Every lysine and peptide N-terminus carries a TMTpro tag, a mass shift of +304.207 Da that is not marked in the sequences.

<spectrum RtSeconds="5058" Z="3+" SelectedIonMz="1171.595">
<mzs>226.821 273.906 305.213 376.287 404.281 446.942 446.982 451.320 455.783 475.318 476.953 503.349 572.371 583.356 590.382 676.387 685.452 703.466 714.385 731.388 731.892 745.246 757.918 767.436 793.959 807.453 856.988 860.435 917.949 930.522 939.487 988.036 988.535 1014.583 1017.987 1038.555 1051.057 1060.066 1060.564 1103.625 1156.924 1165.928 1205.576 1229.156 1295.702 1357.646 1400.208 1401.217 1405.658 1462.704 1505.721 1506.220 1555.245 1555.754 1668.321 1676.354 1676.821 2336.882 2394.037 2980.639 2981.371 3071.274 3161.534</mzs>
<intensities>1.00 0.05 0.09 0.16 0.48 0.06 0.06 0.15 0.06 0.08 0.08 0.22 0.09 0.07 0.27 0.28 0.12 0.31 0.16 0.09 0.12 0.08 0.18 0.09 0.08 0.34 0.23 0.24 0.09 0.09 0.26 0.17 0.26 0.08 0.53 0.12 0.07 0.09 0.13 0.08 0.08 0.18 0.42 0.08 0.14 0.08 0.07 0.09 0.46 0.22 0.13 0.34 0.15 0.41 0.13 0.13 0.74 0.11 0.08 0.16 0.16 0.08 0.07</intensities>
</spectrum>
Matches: {"VVSLPSTDIFDAQ(+0.98)DEEYRESVLPSNVAAR": "fairly confident"}
Mods: deamidation on Q13; Molecular formula: C147[13C]7H243N37[15N]2O54; Matched intensity: 45%; Observed mass: 3511.763 Da; Residues whose order the peaks leave open: P5-D8, I9-D11, A12-Q13, Y17-L22, P23-R29
Assigned peaks:
305.213 → whole tag
376.287 → a1
404.281 → b1
503.349 → b2
572.371 → b3-H2O
590.382 → b3
685.452 → b4-H2O
703.466 → b4
714.385 → y7
731.388 → y13++
731.892 → y13++ isotope
860.435 → y15++
917.949 → y16++
1017.987 → y18++
1103.625 → b8
1165.928 → precursor-NH3+++
1205.576 → y21++
1400.208 → b22++
1405.658 → y25++
1505.721 → y27++
1506.220 → y27++ isotope
1555.245 → y28++
1555.754 → y28++ isotope

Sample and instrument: Proteolytic enzyme: trypsin. For these measurements the instrument was Orbitrap Fusion Lumos.